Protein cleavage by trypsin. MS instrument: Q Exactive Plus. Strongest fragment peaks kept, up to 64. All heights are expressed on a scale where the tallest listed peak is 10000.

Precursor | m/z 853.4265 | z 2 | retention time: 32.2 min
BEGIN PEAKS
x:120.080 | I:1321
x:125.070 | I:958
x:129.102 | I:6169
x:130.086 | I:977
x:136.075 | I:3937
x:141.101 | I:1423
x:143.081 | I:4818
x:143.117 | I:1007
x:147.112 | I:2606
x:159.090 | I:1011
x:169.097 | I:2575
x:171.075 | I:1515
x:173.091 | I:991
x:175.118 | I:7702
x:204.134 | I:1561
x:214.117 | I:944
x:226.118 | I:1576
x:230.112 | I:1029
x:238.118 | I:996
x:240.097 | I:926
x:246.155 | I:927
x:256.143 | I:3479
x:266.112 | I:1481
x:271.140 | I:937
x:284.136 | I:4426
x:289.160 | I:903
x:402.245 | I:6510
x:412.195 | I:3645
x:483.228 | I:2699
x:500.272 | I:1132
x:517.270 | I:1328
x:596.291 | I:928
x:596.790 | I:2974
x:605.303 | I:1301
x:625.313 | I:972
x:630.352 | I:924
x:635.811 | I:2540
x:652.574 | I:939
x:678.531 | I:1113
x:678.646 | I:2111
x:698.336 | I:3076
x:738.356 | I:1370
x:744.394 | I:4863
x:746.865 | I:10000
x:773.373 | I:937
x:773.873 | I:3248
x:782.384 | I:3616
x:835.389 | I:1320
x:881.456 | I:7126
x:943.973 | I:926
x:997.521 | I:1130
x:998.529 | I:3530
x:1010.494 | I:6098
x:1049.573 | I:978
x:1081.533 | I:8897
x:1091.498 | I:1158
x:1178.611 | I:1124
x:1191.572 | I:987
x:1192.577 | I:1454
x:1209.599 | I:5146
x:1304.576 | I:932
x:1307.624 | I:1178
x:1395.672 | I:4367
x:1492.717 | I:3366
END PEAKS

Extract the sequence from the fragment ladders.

Precursor m/z 853.4265 at 2+ works out to 1704.838 Da neutral mass.

y-ion series, C-terminus onward, starting at 19.018 (water plus a proton):
y1 175.118: +156.100 = R
y3 402.245: +227.127 = a gap consistent with A + R, or L/I + N, or Q + V
y4 517.270: +115.025 = D
y5 630.352: +113.082 = L/I
y6 744.394: +114.042 = N
y7 881.456: +137.062 = H
y8 1010.494: +129.038 = E
y9 1081.533: +71.039 = A
y10 1209.599: +128.066 = Q
y11 1395.672: +186.073 = W
y12 1492.717: +97.045 = P
What is left from the last y ion to MH+: 213.13 = a gap consistent with G + R, or N + V

Beginning at a proton (1.007), read the b ions from the N-terminus:
b2 143.081: +142.074 = a gap consistent with A + A
b3 214.117: +71.036 = A
b 625.313: +411.196 = a stretch of undetermined residues

Reading, N- to C-terminus: [142.074 Da]APWQAEHNLD[227.127 Da]R (unresolved stretches are given as masses). L is written for L/I.

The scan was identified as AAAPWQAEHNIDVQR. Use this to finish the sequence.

AA weighs 142.074, for the gap of 142.074.
VQ weighs 227.127, for the gap of 227.127.
The whole peptide comes to 1704.833 Da, against 1704.838 measured.

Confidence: almost certain
Peaks accounted for: 125.070 -> b2-H2O; 141.101 -> int(AP-CO); 143.081 -> b2; 159.090 -> immonium W; 169.097 -> int(AP); 175.118 -> y1; 214.117 -> b3; 256.143 -> int(PW-CO); 284.136 -> int(PW); 402.245 -> y3; 412.195 -> int(PWQ); 517.270 -> y4; 596.291 -> y10-H2O++; 596.790 -> y10-NH3++; 605.303 -> y10++; 625.313 -> b6; 630.352 -> y5; 698.336 -> y11++; 738.356 -> y12-NH3++; 744.394 -> y6; 746.865 -> y12++; 773.373 -> y13-H2O++; 773.873 -> y13-NH3++; 782.384 -> y13++; 881.456 -> y7; 1010.494 -> y8; 1081.533 -> y9; 1191.572 -> y10-H2O; 1192.577 -> y10-NH3; 1209.599 -> y10; 1395.672 -> y11; 1492.717 -> y12